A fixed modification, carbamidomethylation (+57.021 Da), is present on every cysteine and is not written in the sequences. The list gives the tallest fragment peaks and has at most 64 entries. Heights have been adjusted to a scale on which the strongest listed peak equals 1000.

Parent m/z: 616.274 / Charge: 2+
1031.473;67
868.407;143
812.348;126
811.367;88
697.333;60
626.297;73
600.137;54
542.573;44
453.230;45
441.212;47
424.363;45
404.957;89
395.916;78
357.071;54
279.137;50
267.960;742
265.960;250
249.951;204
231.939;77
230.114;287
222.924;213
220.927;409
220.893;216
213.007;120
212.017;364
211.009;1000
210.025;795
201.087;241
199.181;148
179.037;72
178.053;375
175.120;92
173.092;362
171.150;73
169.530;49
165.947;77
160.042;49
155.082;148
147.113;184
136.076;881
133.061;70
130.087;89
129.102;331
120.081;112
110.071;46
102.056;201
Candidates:
#1 AEYGNANAYMK [almost certain]
PTMs: none
Theoretical neutral mass: 1230.5339 Da
Explained intensity: 30%
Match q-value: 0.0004
Residues the ladder does not order: A1-E2, N7-A8, Y9-M10
Peak annotations:
102.056: imm. E
129.102: y1-H2O
130.087: y1-NH3
136.076: imm. Y
147.113: y1
173.092: a2
201.087: b2
441.212: y3
626.297: y5
697.333: y6
811.367: y7
868.407: y8
1031.473: y9

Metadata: The peptides come from proteins digested with trypsin. Mass spectrometer used: Orbitrap Fusion. Multiply charged fragments may be listed at their singly charged m/z, since the data were charge-deconvoluted.